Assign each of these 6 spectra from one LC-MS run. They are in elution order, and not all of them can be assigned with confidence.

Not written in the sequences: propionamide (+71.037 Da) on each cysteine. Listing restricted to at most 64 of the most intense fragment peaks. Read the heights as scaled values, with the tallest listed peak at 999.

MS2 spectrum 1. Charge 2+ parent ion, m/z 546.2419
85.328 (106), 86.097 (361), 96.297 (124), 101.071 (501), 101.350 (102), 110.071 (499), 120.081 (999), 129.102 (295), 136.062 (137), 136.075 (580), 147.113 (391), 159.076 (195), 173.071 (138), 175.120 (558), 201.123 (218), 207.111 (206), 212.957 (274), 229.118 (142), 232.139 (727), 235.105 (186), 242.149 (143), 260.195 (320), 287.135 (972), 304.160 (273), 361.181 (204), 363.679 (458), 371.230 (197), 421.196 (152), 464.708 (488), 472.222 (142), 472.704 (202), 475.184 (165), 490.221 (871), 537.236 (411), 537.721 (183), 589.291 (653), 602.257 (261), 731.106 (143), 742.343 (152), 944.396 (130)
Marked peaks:
175.120,y1 +R
232.139,y2 +G
361.181,y3 +E
490.221,y4 +E
589.291,y5 +V
742.343,y6 +H[Oxidation]
944.396,y8 +SD
472.704,y8^2
235.105,b2 +FS
602.257,b5 +DH[Oxidation]V
472.222,y4-H2O
207.111,a2
537.236,precursor-H2O^2
537.721,precursor-NH3^2
201.123,int. VE-CO
229.118,int. VE
110.071,Imm-H
120.081,Imm-F
Top hit: FSDH[Oxidation]VEEGR
Posterior probability: 75%
Observed mass: 1090.469 Da

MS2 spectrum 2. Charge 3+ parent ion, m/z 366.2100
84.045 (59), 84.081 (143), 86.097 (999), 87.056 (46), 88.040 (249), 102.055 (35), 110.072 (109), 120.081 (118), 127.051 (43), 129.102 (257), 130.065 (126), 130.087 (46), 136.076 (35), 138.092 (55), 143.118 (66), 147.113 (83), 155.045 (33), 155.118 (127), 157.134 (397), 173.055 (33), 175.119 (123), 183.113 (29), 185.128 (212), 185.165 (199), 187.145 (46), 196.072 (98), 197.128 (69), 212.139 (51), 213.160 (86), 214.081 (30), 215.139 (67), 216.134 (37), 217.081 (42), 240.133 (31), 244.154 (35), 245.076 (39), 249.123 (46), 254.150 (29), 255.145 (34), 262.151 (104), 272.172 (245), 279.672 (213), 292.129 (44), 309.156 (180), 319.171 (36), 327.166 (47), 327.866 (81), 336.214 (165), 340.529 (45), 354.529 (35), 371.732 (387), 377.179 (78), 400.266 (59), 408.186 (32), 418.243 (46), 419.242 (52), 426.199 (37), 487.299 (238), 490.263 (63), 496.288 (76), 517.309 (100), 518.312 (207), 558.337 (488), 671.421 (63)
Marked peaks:
175.119,y1 +R
272.172,y2 +P
400.266,y3 +K
487.299,y4 +S
244.154,y4^2
558.337,y5 +A
279.672,y5^2
671.421,y6 +I
336.214,y6^2
371.732,y7^2 +A
327.866,y10^3 +GS[Dehydrated]I
173.055,b2 +DG
426.199,b5 +S[Dehydrated]IA
255.145,y2-NH3
155.045,b2-H2O
408.186,b5-H2O
88.040,a1
214.081,a3
127.051,int. GS[Dehydrated]
155.118,int. S[Dehydrated]I-CO
157.134,int. IA-CO
183.113,int. S[Dehydrated]I
185.128,int. IA
216.134,int. SK
240.133,int. GS[Dehydrated]I
254.150,int. S[Dehydrated]IA
84.081,Imm-K-NH3
86.097,Imm-L/I
Top hit: DGS[Dehydrated]IAIASKPR
Posterior probability: 65%
Lower-ranked matches: D[Dehydrated]GSIAIASKPR [25%]
Organism: Bos taurus | Observed mass: 1095.608 Da

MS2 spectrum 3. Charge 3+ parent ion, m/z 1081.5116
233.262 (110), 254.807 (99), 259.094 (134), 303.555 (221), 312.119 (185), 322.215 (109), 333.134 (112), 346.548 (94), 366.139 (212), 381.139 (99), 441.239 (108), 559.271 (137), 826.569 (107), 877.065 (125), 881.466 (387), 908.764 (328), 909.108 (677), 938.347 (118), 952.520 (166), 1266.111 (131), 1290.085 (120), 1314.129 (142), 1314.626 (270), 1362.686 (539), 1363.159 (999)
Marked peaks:
559.271,y5
881.466,y8 +PPK
441.239,y8^2
952.520,y9 +A
1314.129,y26^2
1362.686,y27^2 +P
259.094,b2 +EE
312.119,b3-H2O
1314.626,y26^2 isotope
Top hit: EEASTPPPSQAPQGPSSASEPQEAPPKPAEDK selected as M+1
Posterior probability: 30%
Lower-ranked matches: EEASTPPPSQ[Deamidated]APQGPSSASEPQEAPPKPAEDK [10%]; EEASTPPPSQAPQ[Deamidated]GPSSASEPQEAPPKPAEDK [10%]; EEASTPPPSQAPQGPSSASEPQ[Deamidated]EAPPKPAEDK [10%]
Observed mass: 3241.513 Da (M+1 peak)

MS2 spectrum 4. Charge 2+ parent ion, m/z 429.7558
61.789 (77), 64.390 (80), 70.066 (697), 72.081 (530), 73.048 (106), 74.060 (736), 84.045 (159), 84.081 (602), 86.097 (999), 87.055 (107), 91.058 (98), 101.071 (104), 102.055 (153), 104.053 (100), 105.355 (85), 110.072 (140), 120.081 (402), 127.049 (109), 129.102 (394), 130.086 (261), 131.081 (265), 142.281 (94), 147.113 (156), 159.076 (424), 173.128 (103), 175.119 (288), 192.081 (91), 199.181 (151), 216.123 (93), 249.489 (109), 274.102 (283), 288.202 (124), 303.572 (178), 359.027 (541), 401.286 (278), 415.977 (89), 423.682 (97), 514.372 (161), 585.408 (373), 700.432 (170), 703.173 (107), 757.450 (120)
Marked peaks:
175.119,y1 +R
288.202,y2 +I
401.286,y3 +L
514.372,y4 +L
585.408,y5 +A
700.432,y6 +D
757.450,y7 +G
159.076,b2 +TG
274.102,b3 +D
74.060,a1
131.081,a2
86.097,Imm-L/I
Top hit: TGDALLIR
Posterior probability: 99%
Modified residues: none | Theoretical neutral mass: 857.4971 Da | Matched intensity: 41% | Organism: Bos taurus | Observed mass: 857.497 Da | Termini: one end was not made by the enzyme

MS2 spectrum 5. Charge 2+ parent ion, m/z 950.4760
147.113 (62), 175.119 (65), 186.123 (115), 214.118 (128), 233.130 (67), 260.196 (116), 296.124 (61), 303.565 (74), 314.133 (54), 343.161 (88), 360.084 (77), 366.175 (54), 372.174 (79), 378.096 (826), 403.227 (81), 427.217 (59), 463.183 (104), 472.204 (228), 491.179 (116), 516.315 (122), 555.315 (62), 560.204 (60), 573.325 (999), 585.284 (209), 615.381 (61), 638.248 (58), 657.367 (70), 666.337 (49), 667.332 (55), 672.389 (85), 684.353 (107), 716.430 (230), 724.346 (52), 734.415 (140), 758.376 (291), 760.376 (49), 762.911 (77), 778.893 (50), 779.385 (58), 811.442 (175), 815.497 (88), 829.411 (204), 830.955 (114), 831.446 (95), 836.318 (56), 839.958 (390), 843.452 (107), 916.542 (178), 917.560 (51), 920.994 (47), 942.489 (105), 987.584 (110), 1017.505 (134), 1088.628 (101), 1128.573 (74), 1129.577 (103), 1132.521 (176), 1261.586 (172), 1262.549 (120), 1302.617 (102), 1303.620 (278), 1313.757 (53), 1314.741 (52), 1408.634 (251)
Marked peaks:
175.119,y1 +R
758.376,y7
829.411,y8 +A
942.489,y9 +L
1128.573,y10 +W
1302.617,y11 +C
343.161,b4
1129.577,y10 isotope
1303.620,y11 isotope
Top hit: VGEGPGVCWLAPEQTAGR selected as M+2
Posterior probability: 90%
Modified residues: only the fixed ones | Theoretical neutral mass: 1896.9152 Da | Matched intensity: 15% | Observed mass: 1898.937 Da (M+2 peak)

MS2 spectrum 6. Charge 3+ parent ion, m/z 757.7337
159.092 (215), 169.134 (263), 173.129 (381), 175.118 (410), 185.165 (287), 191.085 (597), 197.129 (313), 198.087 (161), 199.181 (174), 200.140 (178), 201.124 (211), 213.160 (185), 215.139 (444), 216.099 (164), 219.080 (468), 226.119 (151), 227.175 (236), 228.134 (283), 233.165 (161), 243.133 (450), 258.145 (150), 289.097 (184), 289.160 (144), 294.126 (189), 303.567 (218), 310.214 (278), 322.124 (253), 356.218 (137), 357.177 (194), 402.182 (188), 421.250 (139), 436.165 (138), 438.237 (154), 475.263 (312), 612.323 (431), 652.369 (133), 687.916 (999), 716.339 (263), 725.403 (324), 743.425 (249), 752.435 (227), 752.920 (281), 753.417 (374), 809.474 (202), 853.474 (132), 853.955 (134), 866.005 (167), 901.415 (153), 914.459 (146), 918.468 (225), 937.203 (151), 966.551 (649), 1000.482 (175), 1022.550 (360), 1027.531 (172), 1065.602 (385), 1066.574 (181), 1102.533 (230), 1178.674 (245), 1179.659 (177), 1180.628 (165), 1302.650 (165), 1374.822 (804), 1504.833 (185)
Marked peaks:
175.118,y1 +R
289.160,y2 +N
475.263,y4 +SV
612.323,y5 +H
725.403,y6 +I
966.551,y8 +QL
1065.602,y9 +V
1374.822,y12 +PVL
687.916,y12^2
752.435,y13^2 +E
866.005,y15^2 +NL
219.080,b2 +SM
743.425,y13-H2O^2
191.085,a2
310.214,int. PVL
357.177,int. NLE
402.182,int. CNL
436.165,int. FCN
Top hit: SMFCNLEPVLVQLIHSVNR selected as M+1
Posterior probability: 99%
Modified residues: only the fixed ones | Theoretical neutral mass: 2269.1711 Da | Matched intensity: 41% | Organism: Bos taurus | Observed mass: 2270.179 Da (M+1 peak)

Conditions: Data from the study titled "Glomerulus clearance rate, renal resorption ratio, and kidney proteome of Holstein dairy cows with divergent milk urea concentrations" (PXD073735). Organism: Bos taurus. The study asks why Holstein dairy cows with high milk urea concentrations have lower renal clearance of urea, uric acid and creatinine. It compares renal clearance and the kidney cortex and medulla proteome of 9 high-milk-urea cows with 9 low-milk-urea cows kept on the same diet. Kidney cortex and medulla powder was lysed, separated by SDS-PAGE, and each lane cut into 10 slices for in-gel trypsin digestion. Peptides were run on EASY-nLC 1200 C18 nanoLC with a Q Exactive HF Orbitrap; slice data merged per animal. Sample conditions: strain: German Holstein; material: kidney cortex and medulla; medium: total mixed ration, 15% crude protein. Enzyme: trypsin. Spectra from Q Exactive HF.